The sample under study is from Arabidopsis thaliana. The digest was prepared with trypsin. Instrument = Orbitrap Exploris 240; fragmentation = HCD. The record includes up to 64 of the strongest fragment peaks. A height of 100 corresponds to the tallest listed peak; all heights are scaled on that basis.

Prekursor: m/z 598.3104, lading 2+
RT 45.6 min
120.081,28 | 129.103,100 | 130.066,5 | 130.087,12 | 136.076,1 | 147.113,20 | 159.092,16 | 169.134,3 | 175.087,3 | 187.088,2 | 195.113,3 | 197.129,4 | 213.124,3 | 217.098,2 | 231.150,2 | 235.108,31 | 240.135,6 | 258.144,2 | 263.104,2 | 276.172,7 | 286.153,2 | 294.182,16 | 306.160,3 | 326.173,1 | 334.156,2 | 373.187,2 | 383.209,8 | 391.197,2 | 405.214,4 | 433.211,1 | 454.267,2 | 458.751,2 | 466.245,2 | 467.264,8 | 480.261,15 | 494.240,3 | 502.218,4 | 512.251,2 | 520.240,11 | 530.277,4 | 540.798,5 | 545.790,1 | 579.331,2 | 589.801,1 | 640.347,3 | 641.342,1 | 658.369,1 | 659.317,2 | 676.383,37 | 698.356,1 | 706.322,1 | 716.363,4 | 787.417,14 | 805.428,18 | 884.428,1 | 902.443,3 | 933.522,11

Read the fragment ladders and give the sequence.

The precursor appears at m/z 598.3104 with charge 2+; its neutral mass is 1194.606 Da.

Series: y; read from: C-terminus; start: water plus a proton (19.018):
y1 147.113: +128.095 = K
y2 294.182: +147.069 = F
y3 480.261: +186.079 = W
y4 579.331: +99.070 = V
y5 676.383: +97.052 = P
y6 805.428: +129.045 = E
y7 933.522: +128.094 = K
Intact peptide (MH+) less the final y ion: 262.09 = perhaps D + F, or M + M (order unknown)

With a proton (1.007) as the starting point, the b ladder from the N-terminus reads:
b2 263.104: +262.097 = perhaps D + F, or M + M (order unknown)
b3 391.197: +128.093 = K
b4 520.240: +129.043 = E
b6 716.363: +196.123 = perhaps P + V (order unknown)
b7 902.443: +186.080 = W
From the last b ion to the whole peptide (MH+ - H2O): 275.16 = perhaps F + K (order unknown)

So far the sequence reads <gap 262.097>KEPVWFK, with masses in place of the unread parts.

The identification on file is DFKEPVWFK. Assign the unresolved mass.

- DF: calculated 262.095, observed 262.097
Its calculated mass is 1194.607 Da, and the precursor gives 1194.606.

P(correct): 99%
What each peak is:
147.113: y1
294.182: y2
480.261: y3
579.331: y4
676.383: y5
805.428: y6
933.522: y7
467.264: y7++
540.798: y8++
263.104: b2
391.197: b3
520.240: b4
716.363: b6
902.443: b7
129.103: y1-H2O
130.087: y1-NH3
276.172: y2-H2O
787.417: y6-H2O
458.751: y7-NH3++
373.187: b3-H2O
698.356: b6-H2O
884.428: b7-H2O
235.108: a2
589.801: prec-NH3++
169.134: internal PV-CO
197.129: internal PV
240.135: internal KE-H2O
258.144: internal KE
306.160: internal WF-CO
326.173: internal EPV
334.156: internal WF
383.209: internal PVW
405.214: internal FKE
454.267: internal KEPV
512.251: internal EPVW
530.277: internal PVWF
120.081: immonium F
159.092: immonium W